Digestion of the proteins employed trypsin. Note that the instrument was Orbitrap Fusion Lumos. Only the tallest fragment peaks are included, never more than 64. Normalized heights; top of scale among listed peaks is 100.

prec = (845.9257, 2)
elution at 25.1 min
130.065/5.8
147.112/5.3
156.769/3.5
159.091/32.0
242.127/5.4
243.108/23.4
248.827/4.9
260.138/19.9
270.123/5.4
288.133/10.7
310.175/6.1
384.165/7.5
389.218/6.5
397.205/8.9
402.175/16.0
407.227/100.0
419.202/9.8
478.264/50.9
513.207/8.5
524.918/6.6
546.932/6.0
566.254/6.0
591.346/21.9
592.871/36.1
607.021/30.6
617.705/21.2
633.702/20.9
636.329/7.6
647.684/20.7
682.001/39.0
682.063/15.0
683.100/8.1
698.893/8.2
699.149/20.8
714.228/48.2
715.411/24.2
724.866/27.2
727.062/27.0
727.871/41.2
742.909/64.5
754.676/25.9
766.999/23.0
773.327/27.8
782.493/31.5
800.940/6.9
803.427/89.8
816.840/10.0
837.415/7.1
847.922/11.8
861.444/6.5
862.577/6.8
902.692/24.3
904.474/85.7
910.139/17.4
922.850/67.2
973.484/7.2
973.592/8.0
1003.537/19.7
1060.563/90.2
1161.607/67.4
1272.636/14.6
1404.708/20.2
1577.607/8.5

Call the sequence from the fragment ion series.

For precursor m/z 845.9257 and charge 2+: neutral mass 1689.837 Da.

y fragments, read from the C-terminus, starting with one water and one proton (19.018):
y1 147.112: +128.094 = K
y2 310.175: +163.063 = Y
y3 407.227: +97.052 = P
y4 478.264: +71.037 = A
y5 591.346: +113.082 = L/I
y7 803.427: +212.081 = a gap that could be D + P
y8 904.474: +101.047 = T
y9 1003.537: +99.063 = V
y10 1060.563: +57.026 = G
y11 1161.607: +101.044 = T
The last y ion falls 529.24 short of MH+, which corresponds to a gap, not read here

b ions, from the N-terminus, starting at a proton (1.007):
b2 288.133: +287.126 = a gap that could be M + R, or T + W
b3 402.175: +114.042 = N

Across the two ladders, b 402.175 to the complement of y 1161.607: 128.07 = Q

Reading, N- to C-terminus: [gap 287.126]NQTGVT[gap 212.081]LAPYK (unresolved stretches are given as masses). Leu and Ile weigh the same, so both are written L.

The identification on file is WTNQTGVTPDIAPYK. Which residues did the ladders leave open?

- WT: calculated 287.127, observed 287.126
- PD: calculated 212.080, observed 212.081
Calculated mass 1689.836 Da; observed 1689.837 Da.

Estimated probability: 0.99
Ions assigned: 407.227 [y3+] | 1060.563 [y10+] | 803.427 [y7+] | 904.474 [y8+] | 1161.607 [y11+] | 478.264 [y4+] | 159.091 [W immonium] | 243.108 [int(NQ)] | 591.346 [y5+] | 260.138 [a2+] | 1003.537 [y9+] | 402.175 [b3+] | 1272.636 [y12-NH3+] | 288.133 [b2+] | 397.205 [int(PDIA)] | 513.207 [b4-NH3+] | 636.329 [y12-H2O++] | 384.165 [b3-H2O+] | 837.415 [p-NH3++] | 389.218 [y3-H2O+] | 310.175 [y2+] | 270.123 [b2-H2O+] | 147.112 [y1+]